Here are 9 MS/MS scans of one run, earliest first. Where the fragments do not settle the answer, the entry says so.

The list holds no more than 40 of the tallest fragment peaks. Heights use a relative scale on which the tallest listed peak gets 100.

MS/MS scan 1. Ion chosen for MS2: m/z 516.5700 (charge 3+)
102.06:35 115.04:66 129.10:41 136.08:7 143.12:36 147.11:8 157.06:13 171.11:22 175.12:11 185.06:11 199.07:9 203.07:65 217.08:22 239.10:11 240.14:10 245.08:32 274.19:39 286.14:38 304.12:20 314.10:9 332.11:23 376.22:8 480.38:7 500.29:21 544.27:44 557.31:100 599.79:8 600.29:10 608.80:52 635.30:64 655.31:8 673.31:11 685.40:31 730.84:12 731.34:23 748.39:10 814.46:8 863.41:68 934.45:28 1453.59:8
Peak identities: 557.31 y(5), 203.07 b(2), 608.80 y(11)++, 544.27 y(10)++, 274.19 y(2), 102.06 imm(E), 245.08 int(N[Deamidated]E), 685.40 y(6), 332.11 b(3), 217.08 int(SE), 500.29 y(4), 304.12 a(3), 730.84 y(13)++, 673.31 y(12)++, 175.12 y(1), 185.06 b(2)-H2O, 600.29 y(11)-NH3++, 314.10 b(3)-H2O, 199.07 int(SE-H2O), 814.46 y(7), 599.79 y(11)-H2O++
Plausible peptides:
  SN[Deamidated]EEGSEEKGPEVR	very high, 99%
Mods: deamidation on N2; Error: +8.7 ppm; Share of listed intensity explained: 55%; From protein: 14-3-3 protein sigma (SFN, P31947)

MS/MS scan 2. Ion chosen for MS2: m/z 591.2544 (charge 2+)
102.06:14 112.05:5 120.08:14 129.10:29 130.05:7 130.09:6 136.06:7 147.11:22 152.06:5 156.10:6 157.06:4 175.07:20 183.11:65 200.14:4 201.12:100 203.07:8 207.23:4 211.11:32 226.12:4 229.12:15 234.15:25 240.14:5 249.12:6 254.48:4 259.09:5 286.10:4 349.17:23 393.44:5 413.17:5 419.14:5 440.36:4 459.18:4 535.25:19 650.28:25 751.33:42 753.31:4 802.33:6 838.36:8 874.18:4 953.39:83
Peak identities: 201.12 a(2), 953.39 y(8), 751.33 y(6), 211.11 b(2)-H2O, 129.10 y(1)-H2O, 650.28 y(5), 234.15 y(2), 349.17 y(3), 147.11 y(1), 175.07 int(N[Deamidated]S-CO), 535.25 y(4), 229.12 b(2), 102.06 a(1), 203.07 int(N[Deamidated]S), 838.36 y(7), 130.09 y(1)-NH3, 413.17 b(4)-H2O, 419.14 int(N[Deamidated]STD)
Plausible peptides:
  EVN[Deamidated]STDWDSK	very high, 99%
Mods: deamidation on N3; Error: +4.9 ppm; Share of listed intensity explained: 73%; From protein: Charged multivesicular body protein 7 (CHMP7, Q8WUX9)

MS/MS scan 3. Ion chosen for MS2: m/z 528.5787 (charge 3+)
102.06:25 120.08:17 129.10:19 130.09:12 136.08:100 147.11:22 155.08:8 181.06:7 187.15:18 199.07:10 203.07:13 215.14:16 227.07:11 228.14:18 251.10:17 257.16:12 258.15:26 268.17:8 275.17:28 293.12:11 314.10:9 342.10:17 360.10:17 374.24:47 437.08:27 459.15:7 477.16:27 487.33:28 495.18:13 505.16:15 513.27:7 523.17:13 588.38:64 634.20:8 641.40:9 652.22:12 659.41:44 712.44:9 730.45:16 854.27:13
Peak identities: 136.08 imm(Y), 588.38 y(5), 374.24 y(3), 659.41 y(6), 487.33 y(4), 275.17 y(2), 258.15 y(2)-NH3, 102.06 a(1), 147.11 y(1), 129.10 y(1)-H2O, 187.15 int(TI-CO), 228.14 int(VQ), 360.10 b(3), 342.10 b(3)-H2O, 215.14 int(TI), 730.45 y(7), 505.16 b(4)-H2O, 203.07 int(SD), 495.18 a(4), 854.27 b(7), 523.17 b(4), 130.09 y(1)-NH3, 257.16 y(2)-H2O, 652.22 b(5), 227.07 b(2)-H2O, 293.12 int(YE), 641.40 y(6)-H2O, 712.44 y(7)-H2O, 634.20 b(5)-H2O
Plausible peptides:
  EDDYESDAATIVQK	very high, 99%
Mods: none; Error: +9.1 ppm; Share of listed intensity explained: 82%; From protein: E3 ubiquitin-protein ligase UBR4 (UBR4, Q5T4S7)

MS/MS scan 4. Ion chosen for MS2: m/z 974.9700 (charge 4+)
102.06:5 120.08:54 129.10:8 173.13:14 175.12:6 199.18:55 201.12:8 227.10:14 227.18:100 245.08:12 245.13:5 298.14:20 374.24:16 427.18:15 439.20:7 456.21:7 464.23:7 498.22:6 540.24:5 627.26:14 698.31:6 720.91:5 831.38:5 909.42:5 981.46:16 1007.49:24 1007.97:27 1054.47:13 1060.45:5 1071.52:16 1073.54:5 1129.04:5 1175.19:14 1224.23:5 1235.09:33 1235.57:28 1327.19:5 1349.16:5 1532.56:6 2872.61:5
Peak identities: 227.18 b(2), 199.18 a(2), 120.08 imm(F), 1235.57 y(22)++, 1007.97 y(18)++, 298.14 int(PEA), 374.24 b(3), 427.18 int(PEAE), 227.10 int(PE), 627.26 int(PEAEAE), 1175.19 y(32)+++, 456.21 int(PDDK), 464.23 y(4), 175.12 y(1), 498.22 int(PEAEA), 1224.23 y(33)+++, 831.38 y(15)++, 245.13 int(FP), 102.06 imm(E)
Plausible peptides:
  LLFPEAEAEAENLPDDKPQQPTRPQEQ[Deamidated]STGDTMGR	very low, 20%
  LLFPEAEAEAENLPDDKPQQPTRPQEQSTGDTMGR with an M+1 precursor	very low, 20%
  LLFPEAEAEAENLPDDKPQQPTRPQ[Deamidated]EQSTGDTMGR	very low, 15%
  something unlisted	low, 45%

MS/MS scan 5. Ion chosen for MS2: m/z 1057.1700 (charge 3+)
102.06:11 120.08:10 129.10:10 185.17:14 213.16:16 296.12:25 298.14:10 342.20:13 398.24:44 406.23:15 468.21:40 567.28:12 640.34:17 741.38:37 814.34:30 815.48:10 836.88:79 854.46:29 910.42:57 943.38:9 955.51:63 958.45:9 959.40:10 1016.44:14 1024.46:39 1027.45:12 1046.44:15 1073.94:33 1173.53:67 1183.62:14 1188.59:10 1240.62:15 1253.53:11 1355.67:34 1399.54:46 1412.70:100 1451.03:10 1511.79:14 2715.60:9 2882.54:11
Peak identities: 1412.70 y(14), 1173.53 b(10), 955.51 y(9), 741.38 y(7), 1355.67 y(13), 854.46 y(8), 640.34 y(6), 213.16 b(2), 406.23 y(4), 1240.62 y(12), 1183.62 y(11), 1511.79 y(15), 185.17 a(2), 342.20 b(3), 1027.45 b(9)-NH3, 102.06 imm(E), 129.10 y(1)-H2O
Plausible peptides:
  VIETTEQDQEPSEATVGN[Deamidated]GEVTLTYATGTK	high, 90%
Mods: deamidation on N18; Error: +1.5 ppm; Share of listed intensity explained: 47%; From protein: Nuclear factor NF-kappa-B p105 subunit (NFKB1, P19838)

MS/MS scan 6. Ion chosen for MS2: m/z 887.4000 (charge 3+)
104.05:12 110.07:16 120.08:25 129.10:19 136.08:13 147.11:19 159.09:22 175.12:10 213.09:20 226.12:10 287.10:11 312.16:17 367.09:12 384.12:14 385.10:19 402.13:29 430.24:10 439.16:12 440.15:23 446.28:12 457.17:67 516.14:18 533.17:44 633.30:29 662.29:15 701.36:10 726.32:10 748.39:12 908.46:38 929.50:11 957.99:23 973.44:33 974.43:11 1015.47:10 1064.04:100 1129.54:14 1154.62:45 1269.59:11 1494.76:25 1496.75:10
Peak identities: 1064.04 y(19)++, 1154.62 y(10), 533.17 b(5), 908.46 y(16)++, 402.13 b(4), 633.30 int(PDVPSH), 1494.76 y(13), 957.99 y(17)++, 159.09 imm(W), 213.09 int(PD), 147.11 y(1), 129.10 y(1)-H2O, 385.10 b(4)-NH3, 516.14 b(5)-NH3, 312.16 int(PDV), 110.07 imm(H), 662.29 int(PSHPQD), 384.12 b(4)-H2O, 1129.54 y(20)++, 104.05 imm(M), 446.28 y(3), 929.50 y(8), 287.10 int(DGN), 226.12 int(PQ)
Plausible peptides:
  DDGNMPDVPSHPQDPQGPSLEWLK with an M+1 precursor	high, 90%
Mods: none; Share of listed intensity explained: 67%; From protein: NADH dehydrogenase [ubiquinone] 1 alpha subcomplex subunit 3 (NDUFA3, O95167)

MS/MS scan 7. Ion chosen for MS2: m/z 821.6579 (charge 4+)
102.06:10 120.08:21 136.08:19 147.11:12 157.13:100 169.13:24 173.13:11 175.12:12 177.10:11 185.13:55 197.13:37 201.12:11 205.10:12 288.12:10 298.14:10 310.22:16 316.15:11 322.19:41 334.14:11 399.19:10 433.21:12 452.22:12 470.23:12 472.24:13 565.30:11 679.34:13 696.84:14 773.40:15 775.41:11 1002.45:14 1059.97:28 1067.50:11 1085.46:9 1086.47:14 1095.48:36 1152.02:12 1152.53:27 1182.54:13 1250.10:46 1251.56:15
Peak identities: 157.13 a(2), 185.13 b(2), 1250.10 y(22)++, 322.19 y(2), 197.13 int(PV), 1095.48 y(19)++, 1059.97 y(18)++, 1152.53 y(20)++ M+1, 169.13 int(PV-CO), 120.08 imm(F), 136.08 imm(Y), 310.22 int(IPV), 1002.45 y(17)++, 1086.47 y(19)-H2O++, 472.24 b(5), 679.34 y(5), 1152.02 y(20)++, 175.12 y(1), 201.12 int(LS), 173.13 int(LS-CO), 316.15 int(SDI), 288.12 int(ADT), 298.14 int(SDI-H2O), 102.06 imm(E)
Plausible peptides:
  AIADTLSIPVIAN[Deamidated]GGSHDHIQQYSDIEDFR	high, 90%
Mods: deamidation on N13; Error: +7.1 ppm; Share of listed intensity explained: 76%; From protein: tRNA-dihydrouridine(20) synthase [NAD(P)+]-like (DUS2, Q9NX74)

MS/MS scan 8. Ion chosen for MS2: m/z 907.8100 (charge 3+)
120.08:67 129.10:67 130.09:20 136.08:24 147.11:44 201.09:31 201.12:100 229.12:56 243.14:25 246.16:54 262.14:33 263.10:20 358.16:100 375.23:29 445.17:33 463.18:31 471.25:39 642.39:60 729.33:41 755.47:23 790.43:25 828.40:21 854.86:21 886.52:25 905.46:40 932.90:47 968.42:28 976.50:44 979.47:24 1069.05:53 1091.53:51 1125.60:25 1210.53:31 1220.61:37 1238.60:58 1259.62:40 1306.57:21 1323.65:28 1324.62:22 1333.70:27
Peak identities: 201.12 a(2), 358.16 b(3), 129.10 y(1)-H2O, 642.39 y(6), 229.12 b(2), 1069.05 y(18)++, 147.11 y(1), 1259.62 y(11), 471.25 b(4), 1220.61 b(10), 262.14 y(2), 375.23 y(3), 1333.70 b(11), 886.52 y(8), 243.14 int(IE), 1125.60 y(19)++, 979.47 b(8), 755.47 y(7), 130.09 y(1)-NH3
Plausible peptides:
  DIEIIHEELQLKDEEMIGPIIDK with an M+1 precursor	high, 90%
Mods: none; Share of listed intensity explained: 53%; From protein: Obg-like ATPase 1 (OLA1, Q9NTK5)

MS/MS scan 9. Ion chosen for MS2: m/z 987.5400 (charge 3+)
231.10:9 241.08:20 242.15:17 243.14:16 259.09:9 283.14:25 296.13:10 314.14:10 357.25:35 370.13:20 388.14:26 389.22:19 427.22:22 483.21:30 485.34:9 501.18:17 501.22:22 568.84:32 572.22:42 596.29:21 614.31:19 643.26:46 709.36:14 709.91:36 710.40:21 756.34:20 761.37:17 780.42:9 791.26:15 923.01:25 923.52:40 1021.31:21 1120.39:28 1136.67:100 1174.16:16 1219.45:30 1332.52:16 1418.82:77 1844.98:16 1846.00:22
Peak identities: 1136.67 y(10), 1418.82 y(13), 923.52 y(17)++ M+1, 709.91 y(13)++, 357.25 y(3), 568.84 y(10)++, 483.21 b(4)-H2O, 388.14 b(3), 923.01 y(17)++, 283.14 int(PGQ), 501.22 b(4), 427.22 int(LPDT), 596.29 b(5)-H2O, 370.13 b(3)-H2O, 241.08 b(2)-H2O, 614.31 b(5), 761.37 b(6), 243.14 int(EL), 1174.16 y(21)++, 296.13 int(PDT-H2O), 314.14 int(PDT), 259.09 b(2), 231.10 a(2), 485.34 y(4)
Plausible peptides:
  EEELLFLQ[Deamidated]LPDTLPGQPPTQDIKPIK	high, 90%
Mods: deamidation on Q8; Error: +6.3 ppm; Share of listed intensity explained: 65%; From protein: DNA-directed RNA polymerase III subunit RPC4 (POLR3D, P05423)

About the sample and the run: Derived from Homo sapiens. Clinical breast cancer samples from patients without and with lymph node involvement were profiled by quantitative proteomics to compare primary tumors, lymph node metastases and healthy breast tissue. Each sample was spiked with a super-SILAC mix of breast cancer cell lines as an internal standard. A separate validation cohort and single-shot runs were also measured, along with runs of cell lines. Sample conditions: strain: HMEC; material: cell line. The enzyme used for digestion was trypsin. Fragmentation technique: HCD.